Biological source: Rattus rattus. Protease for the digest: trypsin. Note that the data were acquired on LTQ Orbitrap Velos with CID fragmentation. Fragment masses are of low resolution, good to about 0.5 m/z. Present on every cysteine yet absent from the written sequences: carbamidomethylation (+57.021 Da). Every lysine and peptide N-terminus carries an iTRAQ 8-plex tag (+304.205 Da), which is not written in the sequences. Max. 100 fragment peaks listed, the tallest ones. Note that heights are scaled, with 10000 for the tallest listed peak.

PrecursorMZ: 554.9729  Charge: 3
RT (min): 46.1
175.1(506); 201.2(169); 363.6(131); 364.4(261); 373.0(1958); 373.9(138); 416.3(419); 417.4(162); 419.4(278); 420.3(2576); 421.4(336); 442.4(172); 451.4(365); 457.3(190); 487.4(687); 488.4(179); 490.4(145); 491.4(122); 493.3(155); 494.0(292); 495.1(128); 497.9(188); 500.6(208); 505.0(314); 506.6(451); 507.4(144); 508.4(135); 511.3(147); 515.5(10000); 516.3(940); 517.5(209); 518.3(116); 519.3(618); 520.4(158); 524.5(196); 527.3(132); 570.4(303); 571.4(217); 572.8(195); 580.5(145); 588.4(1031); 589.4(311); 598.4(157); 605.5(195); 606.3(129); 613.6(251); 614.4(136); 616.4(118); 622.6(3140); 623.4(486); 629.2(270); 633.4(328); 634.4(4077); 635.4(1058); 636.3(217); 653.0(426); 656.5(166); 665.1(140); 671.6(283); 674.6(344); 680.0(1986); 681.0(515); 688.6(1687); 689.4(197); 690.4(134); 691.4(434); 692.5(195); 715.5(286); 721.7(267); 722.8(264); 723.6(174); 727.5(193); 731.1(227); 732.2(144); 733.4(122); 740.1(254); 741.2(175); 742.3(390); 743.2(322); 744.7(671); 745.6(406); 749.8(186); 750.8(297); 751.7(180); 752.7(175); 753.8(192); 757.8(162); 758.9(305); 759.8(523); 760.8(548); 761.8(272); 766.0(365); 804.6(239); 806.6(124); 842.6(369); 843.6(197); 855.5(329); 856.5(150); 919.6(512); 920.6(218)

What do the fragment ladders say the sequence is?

Precursor record: m/z 554.9729 | charge 3+ | neutral mass 1661.897 Da.

y ions, from the C-terminus, starting at water plus a proton (19.018):
y1 175.1: +156.1 = R
y ion 416.3: +241.2 = a gap that could be L/I + Q
y ion 487.4: +71.1 = A
y ion 588.4: +101.0 = T
From: last y ion; to: whole peptide (MH+); difference: 1074.5 = a gap, left open

b series, N-terminal residue first, counted from a proton (1.007):
b1 420.3: +419.3 = D with the terminal +304.21
b2 519.3: +99.0 = V
b3 634.4: +115.1 = D
b4 691.4: +57.0 = G
b5 804.6: +113.2 = L/I
b6 919.6: +115.0 = D

The complement of y 588.4 lies 155.9 from b 919.6: R

What the steps support is DVDGLDRTA<241.2>R; they leave the rest open. Mass does not tell L from I, so L stands for either.

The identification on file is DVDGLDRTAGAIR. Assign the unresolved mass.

241.2 = GAI (calculated 241.143)
Peptide mass: 1661.900 Da (calculated).

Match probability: 0.99
Peak identities: 175.1: y1+, 416.3: y4+, 487.4: y5+, 588.4: y6+, 373.0: y7++, 515.5: y10++, 622.6: y12++, 420.3: b1+, 519.3: b2+, 634.4: b3+, 691.4: b4+, 804.6: b5+, 919.6: b6+, 653.0: b10++, 688.6: b11++, 417.4: y4+ iso1, 421.4: b1+ iso1, 488.4: y5+ iso1, 520.4: b2+ iso1, 589.4: y6+ iso1, 635.4: b3+ iso1, 692.5: b4+ iso1, 920.6: b6+ iso1